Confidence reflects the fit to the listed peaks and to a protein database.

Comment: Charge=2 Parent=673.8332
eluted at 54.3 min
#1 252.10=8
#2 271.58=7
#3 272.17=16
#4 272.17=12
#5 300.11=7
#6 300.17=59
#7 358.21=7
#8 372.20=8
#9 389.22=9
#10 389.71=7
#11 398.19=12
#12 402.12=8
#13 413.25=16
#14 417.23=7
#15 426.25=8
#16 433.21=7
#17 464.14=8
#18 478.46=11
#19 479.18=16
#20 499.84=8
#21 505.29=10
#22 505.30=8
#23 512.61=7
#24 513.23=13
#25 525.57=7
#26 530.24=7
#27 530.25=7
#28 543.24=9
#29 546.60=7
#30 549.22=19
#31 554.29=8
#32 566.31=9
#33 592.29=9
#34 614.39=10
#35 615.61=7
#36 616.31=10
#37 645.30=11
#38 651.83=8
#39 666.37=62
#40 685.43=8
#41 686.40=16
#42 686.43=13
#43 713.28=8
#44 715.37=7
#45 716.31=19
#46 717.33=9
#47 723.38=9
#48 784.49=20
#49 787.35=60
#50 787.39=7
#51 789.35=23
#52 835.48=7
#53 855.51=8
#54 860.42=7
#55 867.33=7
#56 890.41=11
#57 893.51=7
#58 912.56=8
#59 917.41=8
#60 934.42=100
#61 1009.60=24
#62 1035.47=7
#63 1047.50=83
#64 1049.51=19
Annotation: 358.21 y3, 530.25 y5, 716.31 y7, 787.35 y8, 934.42 y9, 1047.50 y10, 300.17 b2, 413.25 b3, 513.23 y5-NH3, 272.17 a2
Match: LWLFAADN[+0.9840]GNPK
How sure: fairly confident
Explained intensity: 39%
Precursor neutral mass: 1345.652 Da
Order taken from the database: L1-W2, A6-D7, N8-G9, N10-K12

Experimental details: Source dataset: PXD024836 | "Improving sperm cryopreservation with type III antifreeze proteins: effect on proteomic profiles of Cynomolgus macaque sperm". Sample conditions: organism: Macaca fascicularis; material: sperm. Proteins were cut into peptides with trypsin. Spectrometer: timsTOF Pro.